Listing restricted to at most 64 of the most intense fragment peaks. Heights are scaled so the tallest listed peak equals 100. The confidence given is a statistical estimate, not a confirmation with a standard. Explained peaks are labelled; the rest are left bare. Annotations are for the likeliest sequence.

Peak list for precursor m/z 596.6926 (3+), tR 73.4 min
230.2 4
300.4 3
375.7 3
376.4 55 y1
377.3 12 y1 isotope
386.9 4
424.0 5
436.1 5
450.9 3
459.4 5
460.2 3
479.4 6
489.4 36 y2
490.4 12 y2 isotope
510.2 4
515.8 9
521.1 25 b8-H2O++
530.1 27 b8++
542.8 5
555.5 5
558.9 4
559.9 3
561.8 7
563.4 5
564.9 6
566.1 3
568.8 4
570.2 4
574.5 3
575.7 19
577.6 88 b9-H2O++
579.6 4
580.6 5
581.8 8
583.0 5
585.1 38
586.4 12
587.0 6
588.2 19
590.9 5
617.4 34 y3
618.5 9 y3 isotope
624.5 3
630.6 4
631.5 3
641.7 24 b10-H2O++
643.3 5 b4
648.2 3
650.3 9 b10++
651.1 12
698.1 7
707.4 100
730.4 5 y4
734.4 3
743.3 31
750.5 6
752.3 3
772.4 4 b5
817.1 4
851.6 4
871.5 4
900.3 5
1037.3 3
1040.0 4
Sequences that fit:
1. [TMT6plex]-ATIQEQGTLQIK[TMT6plex]: almost certain, 99%
PTMs: a TMT 6/10/11-plex tag on the N-terminus and a TMT 6/10/11-plex tag on K12; Monoisotopic mass: 1787.0558 Da; Explained intensity: 45%; Backbone bonds with an ion: 6 of 11; From protein: Roundabout homolog 2 (ROBO2, Q9HCK4); Species: Homo sapiens; Neutral mass: 1787.056 Da

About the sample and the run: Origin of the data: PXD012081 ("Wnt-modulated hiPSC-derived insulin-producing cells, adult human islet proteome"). Derived from Homo sapiens. Sample conditions: run type: fraction series; material: hiPSC-derived pancreatic endocrine cells and adult pancreatic islets (mixed in TMT pool); extract: basic pH reversed-phase peptide fraction. The digest was prepared with trypsin. Precursors were fragmented using CID; instrument: Orbitrap Fusion. Fragment m/z values are accurate only to about 0.5.